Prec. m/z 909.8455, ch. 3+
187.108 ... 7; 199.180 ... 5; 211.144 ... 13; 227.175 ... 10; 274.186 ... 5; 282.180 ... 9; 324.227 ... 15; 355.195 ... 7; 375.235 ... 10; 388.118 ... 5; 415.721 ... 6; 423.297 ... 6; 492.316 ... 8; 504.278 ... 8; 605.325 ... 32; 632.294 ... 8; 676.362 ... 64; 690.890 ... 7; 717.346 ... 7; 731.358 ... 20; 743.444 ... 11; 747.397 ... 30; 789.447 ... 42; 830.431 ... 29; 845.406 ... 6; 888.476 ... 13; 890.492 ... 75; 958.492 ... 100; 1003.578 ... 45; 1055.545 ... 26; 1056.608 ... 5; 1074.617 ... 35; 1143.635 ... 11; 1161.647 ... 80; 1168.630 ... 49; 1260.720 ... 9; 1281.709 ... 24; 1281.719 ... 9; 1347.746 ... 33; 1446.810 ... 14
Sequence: ILEEM[Oxidation]VVQPLLVSVSALTLATETVR (99%)
PTMs: oxidation on M5
Chemical formula: C121H211N29O39S
Calculated monoisotopic mass: 2726.5140 Da
Matched intensity: 87%
Bond coverage: 20 of 24
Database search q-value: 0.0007
Protein: T-complex protein 1 subunit delta (Cct4, P80315)
Protein positions: 503-527
Observed mass: 2726.515 Da
Termini: one end was not made by the enzyme
Peak assignments: 187.108 is int. VS | 199.180 is a2 | 211.144 is int. PL | 227.175 is b2 | 274.186 is y2 | 324.227 is int. PLL | 375.235 is y3 | 423.297 is int. PLLV | 504.278 is y4 | 605.325 is y5 | 632.294 is b5 | 676.362 is y6 | 731.358 is b6 | 789.447 is y7 | 830.431 is b7 | 890.492 is y8 | 958.492 is b8 | 1003.578 is y9 | 1055.545 is b9 | 1056.608 is y10-18 | 1074.617 is y10 | 1143.635 is y11-18 | 1161.647 is y11 | 1168.630 is b10 | 1260.720 is y12 | 1281.709 is b11 | 1347.746 is y13 | 1446.810 is y14

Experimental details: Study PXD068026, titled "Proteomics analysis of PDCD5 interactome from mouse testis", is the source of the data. In terms of species, the sample is from Mus musculus. Digestion protease: trypsin. Analysis was carried out on Q Exactive Plus. Charge deconvolution was applied to those fragments whose charge was readable.